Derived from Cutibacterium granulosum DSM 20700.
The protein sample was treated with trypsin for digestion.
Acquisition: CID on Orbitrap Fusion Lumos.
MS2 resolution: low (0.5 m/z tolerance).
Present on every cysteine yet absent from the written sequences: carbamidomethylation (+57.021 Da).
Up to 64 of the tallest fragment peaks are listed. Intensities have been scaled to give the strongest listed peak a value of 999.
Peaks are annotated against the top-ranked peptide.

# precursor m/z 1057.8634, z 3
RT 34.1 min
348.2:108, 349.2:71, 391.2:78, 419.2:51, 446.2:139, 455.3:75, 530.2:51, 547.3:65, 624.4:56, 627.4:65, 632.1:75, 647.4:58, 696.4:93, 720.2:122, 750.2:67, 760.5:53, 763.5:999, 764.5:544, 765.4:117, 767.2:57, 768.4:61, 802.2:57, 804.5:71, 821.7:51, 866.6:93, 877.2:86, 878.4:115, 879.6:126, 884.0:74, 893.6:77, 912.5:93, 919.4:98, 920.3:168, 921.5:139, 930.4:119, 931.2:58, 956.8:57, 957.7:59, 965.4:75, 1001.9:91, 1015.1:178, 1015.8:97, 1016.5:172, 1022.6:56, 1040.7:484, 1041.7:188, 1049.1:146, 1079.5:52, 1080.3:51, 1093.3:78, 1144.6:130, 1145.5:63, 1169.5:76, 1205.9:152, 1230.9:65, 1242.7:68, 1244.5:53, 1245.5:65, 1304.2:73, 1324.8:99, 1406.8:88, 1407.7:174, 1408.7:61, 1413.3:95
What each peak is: 763.5: y_7 | 878.4: y_8 +D | 1015.8: y_9 +H | 1144.6: y_10 +E | 1406.8: y_12 +YV | 760.5: y_13²⁺ +I | 696.4: y_18³⁺ | 348.2: b_3 +(pyro)-QVH | 419.2: b_4 +A | 547.3: b_5 +Q | 530.2: b_5-NH3 | 768.4: b_14-H2O²⁺ | 391.2: a_4 | 764.5: y_7 M+1 | 1145.5: y_10 M+1
Putative peptide: (pyro)-QVHAQVSSHQRPNTVIYVEHDPVYTAGR
Confidence: probable
Next best: none found
PTMs: cyclisation to pyroglutamate on the N-terminus
Calculated mass: 3170.5646 Da
Precursor mass error: +1.2 ppm
Explained intensity: 35%
Bond coverage: 10 of 27
Protein's organism: Cutibacterium granulosum
Precursor neutral mass: 3170.568 Da
Residues whose order the peaks leave open: Q1-H3, V6-Q10, R11-V15, Y17-V18, P22-R28